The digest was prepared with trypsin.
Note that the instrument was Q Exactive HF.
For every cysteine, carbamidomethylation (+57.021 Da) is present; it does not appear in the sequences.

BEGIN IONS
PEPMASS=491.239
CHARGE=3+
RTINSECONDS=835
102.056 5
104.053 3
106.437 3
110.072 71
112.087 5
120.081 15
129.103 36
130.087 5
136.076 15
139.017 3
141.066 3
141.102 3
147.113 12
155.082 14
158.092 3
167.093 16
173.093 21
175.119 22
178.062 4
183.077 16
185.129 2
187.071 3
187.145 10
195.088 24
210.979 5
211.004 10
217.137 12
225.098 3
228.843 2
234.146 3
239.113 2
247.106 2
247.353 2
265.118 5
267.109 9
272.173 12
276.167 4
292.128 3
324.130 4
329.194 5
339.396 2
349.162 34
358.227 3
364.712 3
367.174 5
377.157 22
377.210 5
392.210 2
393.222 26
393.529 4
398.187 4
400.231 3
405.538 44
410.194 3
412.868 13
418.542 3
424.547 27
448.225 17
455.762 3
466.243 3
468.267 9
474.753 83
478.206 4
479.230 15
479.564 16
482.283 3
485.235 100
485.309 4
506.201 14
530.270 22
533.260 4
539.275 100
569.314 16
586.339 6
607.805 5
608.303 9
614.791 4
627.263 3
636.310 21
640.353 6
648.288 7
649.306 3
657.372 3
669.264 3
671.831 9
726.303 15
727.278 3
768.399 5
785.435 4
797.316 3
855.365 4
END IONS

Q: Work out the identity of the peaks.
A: [(539.275, "y10 2+"), (485.235, "prec-H2O 3+"), (474.753, "y9 2+"), (110.072, "imm. H"), (405.538, "y11 3+"), (424.547, "y12 3+"), (393.222, "y8 2+"), (195.088, "internal GH"), (530.270, "y10-H2O 2+"), (175.119, "y1"), (377.157, "b4-H2O"), (173.093, "a2"), (636.310, "y12 2+"), (448.225, "y13 3+"), (569.314, "y5-NH3"), (183.077, "b2-H2O"), (167.093, "internal GH-CO"), (136.076, "imm. Y"), (506.201, "b5-H2O"), (272.173, "y2"), (468.267, "y4-NH3"), (671.831, "y13 2+"), (267.109, "internal HE"), (586.339, "y5"), (640.353, "y6-NH3"), (112.087, "imm. R-NH3"), (768.399, "y8-NH3"), (102.056, "a1"), (607.805, "y11 2+"), (329.194, "y6 2+"), (785.435, "y8"), (324.130, "internal GHE"), (364.712, "y7 2+"), (657.372, "y6"), (669.264, "b6-H2O"), (649.306, "b13 2+"), (158.092, "y1-NH3"), (292.128, "internal YGA"), (466.243, "y9-NH3 2+"), (797.316, "b8-H2O"), (239.113, "internal HE-CO")]

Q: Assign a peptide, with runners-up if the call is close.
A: EAGHEYGAATGRPR
Certainty: very strong